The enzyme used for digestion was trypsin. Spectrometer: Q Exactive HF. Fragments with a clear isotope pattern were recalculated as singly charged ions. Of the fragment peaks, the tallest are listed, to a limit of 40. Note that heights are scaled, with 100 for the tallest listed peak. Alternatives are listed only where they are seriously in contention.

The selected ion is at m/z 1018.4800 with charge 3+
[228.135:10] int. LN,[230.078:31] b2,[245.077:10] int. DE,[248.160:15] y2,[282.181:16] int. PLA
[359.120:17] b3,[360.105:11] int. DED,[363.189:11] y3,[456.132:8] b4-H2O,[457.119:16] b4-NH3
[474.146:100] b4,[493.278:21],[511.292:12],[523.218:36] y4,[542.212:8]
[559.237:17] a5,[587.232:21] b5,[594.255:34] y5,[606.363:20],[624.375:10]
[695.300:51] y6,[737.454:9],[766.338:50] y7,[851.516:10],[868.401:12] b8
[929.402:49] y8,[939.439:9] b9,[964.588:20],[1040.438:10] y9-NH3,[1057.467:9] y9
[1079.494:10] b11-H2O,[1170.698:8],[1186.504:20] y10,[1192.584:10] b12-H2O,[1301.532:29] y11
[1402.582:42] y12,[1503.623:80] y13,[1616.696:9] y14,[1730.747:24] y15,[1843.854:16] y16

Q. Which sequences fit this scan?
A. NDEDIPLAAGTILNITTDEQYATAC(cam)DTK (0.99)

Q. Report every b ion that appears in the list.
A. b2, b3, b4, b5, b8 and b9.

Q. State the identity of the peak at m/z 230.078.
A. m/z 230.078, ion b2, the first 2 residues (ND), charge 1+.

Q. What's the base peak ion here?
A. Ion b4 is the peak at m/z 474.146: the first 4 residues (NDED), charge 1+.

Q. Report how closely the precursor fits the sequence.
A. Error 0.0 ppm vs. calculated m/z 1018.4800.